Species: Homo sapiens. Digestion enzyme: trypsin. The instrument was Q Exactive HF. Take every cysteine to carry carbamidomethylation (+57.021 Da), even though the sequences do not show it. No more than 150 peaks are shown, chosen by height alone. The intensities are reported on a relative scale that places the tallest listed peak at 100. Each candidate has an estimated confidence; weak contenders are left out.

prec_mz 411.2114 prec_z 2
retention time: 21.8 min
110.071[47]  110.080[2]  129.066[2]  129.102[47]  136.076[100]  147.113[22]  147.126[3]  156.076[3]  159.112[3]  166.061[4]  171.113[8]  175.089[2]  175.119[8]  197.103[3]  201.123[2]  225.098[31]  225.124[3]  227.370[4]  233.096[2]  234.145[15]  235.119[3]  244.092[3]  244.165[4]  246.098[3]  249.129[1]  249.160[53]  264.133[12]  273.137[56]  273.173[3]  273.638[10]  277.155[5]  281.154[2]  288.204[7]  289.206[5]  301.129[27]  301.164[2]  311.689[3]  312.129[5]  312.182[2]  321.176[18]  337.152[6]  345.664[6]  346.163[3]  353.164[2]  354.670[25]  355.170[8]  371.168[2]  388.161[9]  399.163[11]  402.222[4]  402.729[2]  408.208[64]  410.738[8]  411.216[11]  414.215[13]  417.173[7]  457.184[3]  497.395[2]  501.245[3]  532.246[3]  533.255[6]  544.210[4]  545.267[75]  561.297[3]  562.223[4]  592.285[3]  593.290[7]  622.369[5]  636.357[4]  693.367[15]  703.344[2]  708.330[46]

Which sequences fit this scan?
1. IYHSSSK (0.99)

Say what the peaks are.
147.113 -> y1; 234.145 -> y2; 321.176 -> y3; 408.208 -> y4; 545.267 -> y5; 273.137 -> y5²⁺; 708.330 -> y6; 354.670 -> y6²⁺; 277.155 -> b2; 414.215 -> b3; 501.245 -> b4; 129.102 -> y1-H2O; 264.133 -> y5-H2O²⁺; 345.664 -> y6-H2O²⁺; 249.160 -> a2; 197.103 -> int. HS-CO; 225.098 -> int. HS; 301.129 -> int. YH; 312.129 -> int. HSS; 388.161 -> int. YHS; 399.163 -> int. HSSS; 110.071 -> imm H; 136.076 -> imm Y; 273.638 -> y5²⁺ iso1; 346.163 -> y6-H2O²⁺ iso1; 355.170 -> y6²⁺ iso1